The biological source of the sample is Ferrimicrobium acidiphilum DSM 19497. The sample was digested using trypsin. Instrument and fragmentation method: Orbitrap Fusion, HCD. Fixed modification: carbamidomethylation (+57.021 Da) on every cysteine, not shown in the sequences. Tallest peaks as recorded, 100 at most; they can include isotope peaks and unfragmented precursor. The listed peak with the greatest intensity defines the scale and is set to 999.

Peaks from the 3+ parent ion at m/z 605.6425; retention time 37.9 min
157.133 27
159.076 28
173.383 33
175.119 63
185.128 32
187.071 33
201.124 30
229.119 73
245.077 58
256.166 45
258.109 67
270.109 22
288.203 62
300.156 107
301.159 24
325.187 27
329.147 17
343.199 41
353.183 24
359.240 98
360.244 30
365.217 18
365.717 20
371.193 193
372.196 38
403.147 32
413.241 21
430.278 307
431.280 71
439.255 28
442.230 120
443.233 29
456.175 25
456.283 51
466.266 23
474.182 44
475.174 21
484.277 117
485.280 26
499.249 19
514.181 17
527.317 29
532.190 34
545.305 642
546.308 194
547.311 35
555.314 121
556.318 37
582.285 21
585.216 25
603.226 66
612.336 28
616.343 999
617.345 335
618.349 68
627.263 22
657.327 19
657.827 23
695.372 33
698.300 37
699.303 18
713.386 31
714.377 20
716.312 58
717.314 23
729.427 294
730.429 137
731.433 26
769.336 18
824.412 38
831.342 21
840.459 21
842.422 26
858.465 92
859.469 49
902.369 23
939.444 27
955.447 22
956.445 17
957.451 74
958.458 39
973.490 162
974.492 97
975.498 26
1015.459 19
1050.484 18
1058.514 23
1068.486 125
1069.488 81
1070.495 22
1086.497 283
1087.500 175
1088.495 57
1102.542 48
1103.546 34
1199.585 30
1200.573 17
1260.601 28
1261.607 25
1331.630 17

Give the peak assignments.
175.119: y1, 288.203: y2, 359.240: y3, 430.278: y4, 545.305: y5, 616.343: y6, 729.427: y7, 365.217: y7++, 858.465: y8, 973.490: y9, 1102.542: y10, 1260.601: y12, 229.119: b2, 300.156: b3, 371.193: b4, 484.277: b5, 555.314: b6, 612.336: b7, 713.386: b8, 842.422: b9, 957.451: b10, 1086.497: b11, 1199.585: b12, 840.459: y8-H2O, 657.327: y13-H2O++, 353.183: b4-H2O, 466.266: b5-H2O, 695.372: b8-H2O, 824.412: b9-H2O, 939.444: b10-H2O, 1068.486: b11-H2O, 201.124: a2, 343.199: a4, 456.283: a5, 527.317: a6, 157.133: internal AL-CO, 159.076: internal GT, 185.128: internal AL, 187.071: internal DA, 245.077: internal ED, 256.166: internal AAL, 258.109: internal DAA, 329.147: internal ADAA, 403.147: internal GTED, 301.159: b3 13C, 360.244: y3 13C, 372.196: b4 13C, 431.280: y4 13C, 485.280: b5 13C, 546.308: y5 13C, 547.311: y5 13C2, 556.318: b6 13C, 617.345: y6 13C, 618.349: y6 13C2, 657.827: y13-H2O++ 13C, 730.429: y7 13C, 731.433: y7 13C2, 859.469: y8 13C, 958.458: b10 13C, 974.492: y9 13C, 975.498: y9 13C2, 1069.488: b11-H2O 13C, 1070.495: b11-H2O 13C2, 1087.500: b11 13C, 1088.495: b11 13C2, 1103.546: y10 13C, 1261.607: y12 13C

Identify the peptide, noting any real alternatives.
LDAALAGTEDELADAALR (prob. 99%)

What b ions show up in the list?
b2, b3, b4, b5, b6, b7, b8, b9, b10, b11 and b12.

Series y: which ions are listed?
y1, y2, y3, y4, y5, y6, y7, y8, y9, y10 and y12.

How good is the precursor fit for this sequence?
The calculated m/z is 605.6425, so the error is -0.1 ppm.

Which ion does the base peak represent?
m/z 616.343 corresponds to y6, i.e. the last 6 residues (ADAALR), charge 1+.